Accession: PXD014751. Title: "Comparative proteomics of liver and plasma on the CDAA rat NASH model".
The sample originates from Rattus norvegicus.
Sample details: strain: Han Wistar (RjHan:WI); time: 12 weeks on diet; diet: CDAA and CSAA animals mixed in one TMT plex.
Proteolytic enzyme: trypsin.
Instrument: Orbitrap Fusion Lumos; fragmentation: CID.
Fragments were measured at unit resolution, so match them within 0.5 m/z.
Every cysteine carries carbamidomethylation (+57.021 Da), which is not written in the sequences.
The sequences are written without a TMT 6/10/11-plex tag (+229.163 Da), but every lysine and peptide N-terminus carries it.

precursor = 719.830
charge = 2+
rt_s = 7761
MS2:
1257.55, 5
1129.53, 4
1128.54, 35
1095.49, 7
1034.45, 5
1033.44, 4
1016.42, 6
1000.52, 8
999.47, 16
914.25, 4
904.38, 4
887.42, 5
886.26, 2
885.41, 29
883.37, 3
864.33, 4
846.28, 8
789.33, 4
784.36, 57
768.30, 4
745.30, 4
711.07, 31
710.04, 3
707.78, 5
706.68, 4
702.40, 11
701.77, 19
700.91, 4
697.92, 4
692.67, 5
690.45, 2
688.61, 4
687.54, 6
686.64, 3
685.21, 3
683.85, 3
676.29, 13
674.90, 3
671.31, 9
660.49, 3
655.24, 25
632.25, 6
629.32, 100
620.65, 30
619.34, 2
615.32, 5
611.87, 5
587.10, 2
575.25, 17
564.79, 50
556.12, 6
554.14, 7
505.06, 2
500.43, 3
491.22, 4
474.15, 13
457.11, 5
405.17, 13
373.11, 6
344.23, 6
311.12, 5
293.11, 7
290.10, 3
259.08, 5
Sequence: NPDDITNEEY
ID confidence: 99%
Modifications: only the fixed ones
Molecular formula: C58[13C]4H92N13[15N]O25
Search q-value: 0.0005
Measured neutral mass: 1437.645 Da
Cleavage: one end was not made by the enzyme
Residues the ladder does not order: P2-D3
Peak assignments: {"y2-H2O": 293.11, "y2": 311.12, "b1": 344.23, "y4": 554.14, "y5": 655.24, "b4": 671.31, "p-H2O^2": 711.07, "y6": 768.30, "b5": 784.36, "y7": 883.37, "b6": 885.41, "b6 13C": 886.26, "b7": 999.47, "b7 13C": 1000.52, "y9": 1095.49, "b8": 1128.54, "b8 13C": 1129.53, "b9": 1257.55}